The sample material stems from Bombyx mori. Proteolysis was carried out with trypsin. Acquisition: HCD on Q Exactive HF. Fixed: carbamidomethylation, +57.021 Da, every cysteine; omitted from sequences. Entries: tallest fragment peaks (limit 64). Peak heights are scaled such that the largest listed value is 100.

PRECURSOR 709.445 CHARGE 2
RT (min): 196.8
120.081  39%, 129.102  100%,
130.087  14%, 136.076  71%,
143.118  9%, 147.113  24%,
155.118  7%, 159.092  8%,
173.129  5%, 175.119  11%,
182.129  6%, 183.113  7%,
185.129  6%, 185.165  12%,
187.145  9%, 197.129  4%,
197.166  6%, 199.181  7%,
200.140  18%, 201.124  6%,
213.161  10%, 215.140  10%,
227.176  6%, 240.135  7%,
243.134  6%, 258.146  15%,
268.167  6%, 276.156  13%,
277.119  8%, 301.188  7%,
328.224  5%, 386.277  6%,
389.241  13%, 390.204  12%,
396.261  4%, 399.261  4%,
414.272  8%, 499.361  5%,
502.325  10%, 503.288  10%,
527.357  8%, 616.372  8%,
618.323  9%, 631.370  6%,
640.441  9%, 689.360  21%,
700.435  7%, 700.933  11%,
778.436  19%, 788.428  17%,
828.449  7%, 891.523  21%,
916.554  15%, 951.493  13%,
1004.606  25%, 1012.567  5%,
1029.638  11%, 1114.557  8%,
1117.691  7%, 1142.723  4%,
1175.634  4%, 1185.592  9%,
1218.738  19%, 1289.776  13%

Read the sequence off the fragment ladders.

Precursor m/z = 709.445, charge = 2+, neutral mass = 1416.875 Da.

Reading the y ions from the C-terminus, with water plus a proton (19.018) as the start:
y1 147.113: +128.095 = K
y2 276.156: +129.043 = E
y3 389.241: +113.085 = L/I
y4 502.325: +113.084 = L/I
y5 631.370: +129.045 = E
y6 778.436: +147.066 = F
y7 891.523: +113.087 = L/I
y8 1004.606: +113.083 = L/I
y9 1117.691: +113.085 = L/I
y10 1218.738: +101.047 = T
y11 1289.776: +71.038 = A
From the last y ion to the intact peptide (MH+): 128.11 = K

In the b series, reading runs from the N-terminus and begins at a proton (1.007):
b2 200.140: +199.133 = a gap that could be A + K
b3 301.188: +101.048 = T
b4 414.272: +113.084 = L/I
b5 527.357: +113.085 = L/I
b6 640.441: +113.084 = L/I
b8 916.554: +276.113 = a gap that could be E + F
b9 1029.638: +113.084 = L/I
b10 1142.723: +113.085 = L/I
Difference between MH+ less water and the last b ion: 257.15 = a gap that could be E + K, or R + T

The matched peptide is KATILIFEILEK, calculated mass 1416.859 Da. Caveat: nothing in these steps tells L from I.

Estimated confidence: confident
Peaks accounted for:
* 120.081 = imm(F)
* 129.102 = y1-H2O
* 130.087 = y1-NH3
* 147.113 = y1
* 182.129 = b2-H2O
* 183.113 = b2-NH3
* 187.145 = int TI-CO
* 197.129 = int TI-H2O
* 199.181 = int IL-CO
* 200.140 = b2
* 215.140 = int TI
* 227.176 = int IL
* 243.134 = int EI
* 258.146 = y2-H2O
* 276.156 = y2
* 277.119 = int FE
* 301.188 = b3
* 328.224 = int TIL
* 386.277 = a4
* 389.241 = y3
* 390.204 = int IFE
* 396.261 = b4-H2O
* 399.261 = int ATIL
* 414.272 = b4
* 499.361 = a5
* 502.325 = y4
* 503.288 = int LIFE
* 527.357 = b5
* 631.370 = y5
* 640.441 = b6
* 700.435 = precursor-H2O++
* 700.933 = precursor-NH3++
* 778.436 = y6
* 891.523 = y7
* 916.554 = b8
* 1004.606 = y8
* 1029.638 = b9
* 1117.691 = y9
* 1142.723 = b10
* 1218.738 = y10
* 1289.776 = y11